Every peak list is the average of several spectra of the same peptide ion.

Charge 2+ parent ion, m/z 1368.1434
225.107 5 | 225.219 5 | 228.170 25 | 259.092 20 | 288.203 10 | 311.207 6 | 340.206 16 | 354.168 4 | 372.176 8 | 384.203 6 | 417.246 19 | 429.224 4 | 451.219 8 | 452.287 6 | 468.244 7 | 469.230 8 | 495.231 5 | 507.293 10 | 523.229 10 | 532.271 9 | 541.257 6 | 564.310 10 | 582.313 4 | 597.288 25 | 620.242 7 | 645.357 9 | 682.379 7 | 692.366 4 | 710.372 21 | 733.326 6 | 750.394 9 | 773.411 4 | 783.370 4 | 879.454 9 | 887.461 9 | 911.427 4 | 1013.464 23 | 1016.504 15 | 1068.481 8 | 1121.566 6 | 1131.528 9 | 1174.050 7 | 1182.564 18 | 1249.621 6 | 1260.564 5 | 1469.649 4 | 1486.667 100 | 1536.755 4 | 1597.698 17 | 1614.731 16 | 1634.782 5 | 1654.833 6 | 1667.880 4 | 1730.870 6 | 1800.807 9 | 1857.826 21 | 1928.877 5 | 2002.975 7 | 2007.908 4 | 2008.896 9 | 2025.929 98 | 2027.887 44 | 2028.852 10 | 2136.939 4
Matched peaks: 259.092 is b2; 288.203 is y2; 354.168 is b3-18; 372.176 is b3; 417.246 is y3; 451.219 is b4-18; 452.287 is internal IPLQ; 469.230 is b4; 507.293 is internal PLQPA; 532.271 is y4; 564.310 is b5-18; 582.313 is b5; 645.357 is y5; 682.379 is a6; 692.366 is b6-18; 710.372 is b6; 773.411 is y6; 887.461 is y7; 1013.464 is y17^2; 1016.504 is y8; 1068.481 is y18-18^2; 1121.566 is b10; 1131.528 is y9; 1174.050 is y20-17^2; 1182.564 is y20^2; 1249.621 is b11; 1260.564 is y10; 1469.649 is y12-17; 1486.667 is y12; 1597.698 is y13-17; 1614.731 is y13; 1800.807 is y14; 1857.826 is y15; 1928.877 is y16; 2007.908 is y17-18; 2008.896 is y17-17; 2025.929 is y17; 2136.939 is y18-17
Top hit: EEIPLQPAGWQPEEDENQLDELR
Probability: 99%
Theoretical neutral mass: 2734.2722 Da
Share of listed intensity explained: 69%
Bond coverage: 19 of 22
Stretches of unproven order: P12-E13, L22-R23

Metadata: The sample was sourced from Escherichia coli. The fragmentation method was HCD.